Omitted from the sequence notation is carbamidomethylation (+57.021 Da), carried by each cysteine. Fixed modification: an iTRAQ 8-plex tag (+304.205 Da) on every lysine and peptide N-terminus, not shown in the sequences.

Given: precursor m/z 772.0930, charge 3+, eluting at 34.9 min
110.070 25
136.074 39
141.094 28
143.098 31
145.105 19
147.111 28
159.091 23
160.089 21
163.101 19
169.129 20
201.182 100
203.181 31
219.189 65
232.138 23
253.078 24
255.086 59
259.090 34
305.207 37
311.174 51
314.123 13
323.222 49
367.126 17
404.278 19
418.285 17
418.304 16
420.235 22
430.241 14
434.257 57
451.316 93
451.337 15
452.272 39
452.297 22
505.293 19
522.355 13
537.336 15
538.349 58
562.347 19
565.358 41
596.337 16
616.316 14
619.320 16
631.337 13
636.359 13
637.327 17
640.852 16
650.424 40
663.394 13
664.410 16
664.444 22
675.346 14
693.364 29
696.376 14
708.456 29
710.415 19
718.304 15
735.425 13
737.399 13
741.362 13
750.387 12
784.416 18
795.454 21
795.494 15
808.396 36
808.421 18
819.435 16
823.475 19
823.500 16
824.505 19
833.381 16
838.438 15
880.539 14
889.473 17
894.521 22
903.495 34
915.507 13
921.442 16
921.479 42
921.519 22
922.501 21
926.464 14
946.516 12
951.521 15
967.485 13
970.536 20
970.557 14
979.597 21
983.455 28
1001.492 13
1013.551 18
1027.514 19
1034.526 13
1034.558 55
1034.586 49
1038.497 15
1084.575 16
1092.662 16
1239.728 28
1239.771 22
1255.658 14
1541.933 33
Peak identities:
y1 +K: 451.316
y2 +S: 538.349
y4 +GL: 708.456
y5 +N[+0.9840]: 823.475
y6 +F: 970.557
y7 +N: 1084.575
y9 2+ +PV: 640.852
b1 +E: 434.257
b2 +A: 505.293
b4 +TS: 693.364
b5 +N[+0.9840]: 808.396
b6 +L: 921.479
b7 +L: 1034.558
Best hit: EATSN[+0.9840]LLPVNFN[+0.9840]GLSK
Estimated confidence: 99%
Competing matches: none
Modified residues: deamidation on N5 and deamidation on N12 | Calculated mass: 2313.2678 Da | Share of listed intensity explained: 20% | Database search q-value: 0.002

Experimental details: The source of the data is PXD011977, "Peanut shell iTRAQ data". Species sampled: Arachis hypogaea. The sample: run type: fraction series; material: shell; extract: high-pH reversed-phase peptide fraction; itraq channels: mixed treatment conditions. The proteins underwent trypsin digestion. The mass spectrometer was TripleTOF 5600.